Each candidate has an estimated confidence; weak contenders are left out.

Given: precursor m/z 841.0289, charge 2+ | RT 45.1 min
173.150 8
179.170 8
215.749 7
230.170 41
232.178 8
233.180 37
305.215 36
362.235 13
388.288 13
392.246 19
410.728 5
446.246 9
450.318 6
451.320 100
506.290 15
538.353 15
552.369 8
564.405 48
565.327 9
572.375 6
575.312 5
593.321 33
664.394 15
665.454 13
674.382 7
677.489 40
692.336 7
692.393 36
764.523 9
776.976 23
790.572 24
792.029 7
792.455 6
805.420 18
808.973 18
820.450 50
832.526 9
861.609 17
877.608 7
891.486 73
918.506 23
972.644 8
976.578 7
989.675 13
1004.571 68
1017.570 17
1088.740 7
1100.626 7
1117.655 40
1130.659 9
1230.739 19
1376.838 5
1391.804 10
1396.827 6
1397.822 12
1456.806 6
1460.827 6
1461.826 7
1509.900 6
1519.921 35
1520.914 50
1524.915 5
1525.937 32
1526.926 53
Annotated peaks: {"y1+": 451.320, "y2+": 564.405, "y3+": 677.489, "y4+": 790.572, "y5+": 861.609, "y6+": 989.675, "y7+": 1088.740, "b1+": 392.246, "b2+": 506.290, "b3+": 593.321, "b4+": 692.393, "b5+": 820.450, "b6+": 891.486, "b7+": 1004.571, "b8+": 1117.655, "b9+": 1230.739, "y6-NH3+": 972.644, "b3-H2O+": 575.312, "b4-H2O+": 674.382, "b8-NH3+": 1100.626, "a3+": 565.327, "a4+": 664.394, "a5+": 792.455, "a7+": 976.578, "tag ion": 305.215}
Match: (tmtpro)-SNSVQALLLK(tmtpro)
Confidence: 99%
Elemental formula: C63[13C]14H135N15[15N]4O21
Theoretical neutral mass: 1680.0431 Da
Precursor error: +0.1 ppm
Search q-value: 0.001
From protein: Anaphase-promoting complex subunit 7 (ANAPC7, Q9UJX3)
Location: 336-345
Organism: Homo sapiens
Peptide ends: one end was not made by the enzyme
Residues whose order the peaks leave open: none

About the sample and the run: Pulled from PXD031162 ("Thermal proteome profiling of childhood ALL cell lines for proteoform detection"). The sample was obtained from Homo sapiens. Recorded for this sample: material: cells; health: childhood B cell precursor acute lymphoblastic leukemia; extract: soluble protein after heat treatment; fraction: 56. Proteolysis: trypsin. Mass spectrometer: Q Exactive HF. Fragmentation method: HCD.